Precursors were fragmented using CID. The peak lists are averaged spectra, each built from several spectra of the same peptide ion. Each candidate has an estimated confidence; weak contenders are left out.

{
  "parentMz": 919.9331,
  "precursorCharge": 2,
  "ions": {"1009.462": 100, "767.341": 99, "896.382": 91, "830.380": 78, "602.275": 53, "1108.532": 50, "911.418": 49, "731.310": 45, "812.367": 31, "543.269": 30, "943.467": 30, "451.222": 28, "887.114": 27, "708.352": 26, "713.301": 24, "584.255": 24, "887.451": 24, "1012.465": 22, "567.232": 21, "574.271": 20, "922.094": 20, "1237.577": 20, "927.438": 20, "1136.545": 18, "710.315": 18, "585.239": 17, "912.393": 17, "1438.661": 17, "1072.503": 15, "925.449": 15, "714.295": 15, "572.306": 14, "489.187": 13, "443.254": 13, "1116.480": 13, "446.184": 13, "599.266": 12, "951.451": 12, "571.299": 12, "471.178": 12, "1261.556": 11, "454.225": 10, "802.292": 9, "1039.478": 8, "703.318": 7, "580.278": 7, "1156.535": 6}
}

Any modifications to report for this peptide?
No modification to report.

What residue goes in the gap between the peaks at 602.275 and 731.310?
The spacing of 129.035 matches glutamate (E), whose residue mass is 129.043.

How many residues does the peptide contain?
It has 16 residues.

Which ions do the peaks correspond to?
451.222 y3 +FER, 710.315 y5 +MQ, 767.341 y6 +G, 896.382 y7 +E, 1009.462 y8 +L, 1108.532 y9 +V, 1237.577 y10 +E, 489.187 b5, 602.275 b6 +L, 731.310 b7 +E, 830.380 b8 +V, 943.467 b9 +L, 1072.503 b10 +E, 471.178 b5-H2O, 584.255 b6-H2O, 585.239 b6-NH3, 713.301 b7-H2O, 714.295 b7-NH3, 812.367 b8-H2O, 925.449 b9-H2O, 574.271 a6, 703.318 a7, 911.418 prec-NH3(2+)

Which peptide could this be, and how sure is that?
GTENSLEVLEGMQFER, 0.99

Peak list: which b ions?
b5, b6, b7, b8, b9 and b10.

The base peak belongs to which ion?
Identity of m/z 1009.462: y8 - the last 8 residues (LEGMQFER), charge 1+.